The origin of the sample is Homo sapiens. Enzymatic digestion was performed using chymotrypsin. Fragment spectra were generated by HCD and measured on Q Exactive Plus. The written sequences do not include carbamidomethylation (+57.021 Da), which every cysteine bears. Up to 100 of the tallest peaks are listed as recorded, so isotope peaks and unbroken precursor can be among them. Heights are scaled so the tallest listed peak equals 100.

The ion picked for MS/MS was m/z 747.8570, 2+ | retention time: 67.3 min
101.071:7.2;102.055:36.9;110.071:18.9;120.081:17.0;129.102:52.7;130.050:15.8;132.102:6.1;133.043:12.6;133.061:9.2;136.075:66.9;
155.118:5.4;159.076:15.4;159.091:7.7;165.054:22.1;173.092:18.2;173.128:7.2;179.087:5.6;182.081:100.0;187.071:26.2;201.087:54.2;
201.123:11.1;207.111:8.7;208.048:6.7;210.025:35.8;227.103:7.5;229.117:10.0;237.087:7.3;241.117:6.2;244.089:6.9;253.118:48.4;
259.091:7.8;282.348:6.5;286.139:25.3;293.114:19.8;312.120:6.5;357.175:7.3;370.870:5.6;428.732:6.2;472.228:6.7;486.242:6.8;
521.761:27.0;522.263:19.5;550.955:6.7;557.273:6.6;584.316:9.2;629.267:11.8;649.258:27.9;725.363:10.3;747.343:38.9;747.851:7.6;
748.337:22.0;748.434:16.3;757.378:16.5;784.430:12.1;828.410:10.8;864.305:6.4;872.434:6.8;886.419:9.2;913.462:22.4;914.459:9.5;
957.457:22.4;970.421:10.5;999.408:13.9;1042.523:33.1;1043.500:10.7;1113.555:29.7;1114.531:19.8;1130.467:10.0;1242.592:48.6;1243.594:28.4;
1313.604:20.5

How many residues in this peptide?
Residue count: 14.

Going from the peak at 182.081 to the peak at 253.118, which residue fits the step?
They sit 71.037 apart, and that matches alanine (A) (residue mass 71.037).

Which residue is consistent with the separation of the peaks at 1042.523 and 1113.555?
Difference 71.032, in line with alanine (A) (residue mass 71.037).

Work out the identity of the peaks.
y1 at 182.081, immonium Y at 136.075, internal EA at 201.087, b12 at 1242.592, y2 at 253.118, immonium E at 102.055, b10 at 1042.523, b11 at 1113.555, b12 13C at 1243.594, b10^2+ at 521.761, b2 at 187.071, b3 at 286.139, b9 at 913.462, b10^2+ 13C at 522.263, internal EA-CO at 173.092, a2 at 159.076, b8 at 784.430, internal SL at 201.123, b9 13C at 914.459, b6 at 584.316, internal EE at 259.091, prec^2+ at 747.851, b4 at 357.175, internal SL-CO at 173.128, b11^2+ at 557.273

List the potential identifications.
DAVAARSLEEAEAY, 99%

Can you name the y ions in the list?
y1 and y2.

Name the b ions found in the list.
b2, b3, b4, b6, b8, b9, b10, b11 and b12.